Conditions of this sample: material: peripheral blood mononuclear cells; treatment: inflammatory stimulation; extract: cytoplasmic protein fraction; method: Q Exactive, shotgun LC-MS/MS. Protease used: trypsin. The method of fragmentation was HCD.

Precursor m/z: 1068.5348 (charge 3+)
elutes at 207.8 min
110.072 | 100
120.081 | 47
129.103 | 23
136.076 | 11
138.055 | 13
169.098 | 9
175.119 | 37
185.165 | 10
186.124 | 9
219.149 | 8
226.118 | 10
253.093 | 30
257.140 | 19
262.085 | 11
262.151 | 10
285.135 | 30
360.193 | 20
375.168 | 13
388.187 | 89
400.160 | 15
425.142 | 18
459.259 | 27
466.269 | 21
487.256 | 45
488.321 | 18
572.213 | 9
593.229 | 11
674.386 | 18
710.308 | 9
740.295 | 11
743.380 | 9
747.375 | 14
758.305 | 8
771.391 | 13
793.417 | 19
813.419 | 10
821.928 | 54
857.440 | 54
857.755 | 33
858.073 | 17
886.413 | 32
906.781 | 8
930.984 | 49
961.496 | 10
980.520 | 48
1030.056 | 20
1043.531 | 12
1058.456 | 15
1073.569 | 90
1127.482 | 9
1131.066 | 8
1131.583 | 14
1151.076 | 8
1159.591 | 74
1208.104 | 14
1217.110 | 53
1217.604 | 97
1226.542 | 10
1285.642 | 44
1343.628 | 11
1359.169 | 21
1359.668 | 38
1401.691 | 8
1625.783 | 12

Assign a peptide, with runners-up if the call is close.
[Gln->pyro-Glu]-QYLVFHDGDSVVFAGPAGNSVETRGELLSR
Estimated probability: 0.99

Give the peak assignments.
110.072 = Imm-H | 1217.604 = y24++ isotope | 1073.569 = y21++ | 388.187 = b3+ | 1159.591 = y23++ | 821.928 = y16++ | 857.440 = y17++ | 1217.110 = y24++ | 930.984 = y18++ | 980.520 = y19++ | 120.081 = Imm-F | 487.256 = b4+ | 1285.642 = y25++ | 1359.668 = y26++ isotope | 175.119 = y1+ | 886.413 = b7+ | 253.093 = HD internal | 285.135 = FH internal | 459.259 = a4+ | 466.269 = y8++ | 1359.169 = y26++ | 360.193 = a3+ | 1030.056 = y20++ | 257.140 = FH-CO internal | 793.417 = y15++ | 425.142 = HDGD internal | 488.321 = y4+ | 674.386 = y6+ | 1058.456 = b9+ | 400.160 = FHD internal | 1208.104 = y24-H2O++ | 771.391 = b6+ | 136.076 = Imm-Y | 1343.628 = b12+ | 226.118 = AGP internal | 813.419 = y16-NH3++ | 1226.542 = b11-H2O+ | 262.151 = y2+ | 1127.482 = b10-H2O+ | 169.098 = PA internal | 1151.076 = y23-NH3++

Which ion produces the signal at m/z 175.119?
Ion y1+ is the peak at m/z 175.119: the last residue (R), charge 1+.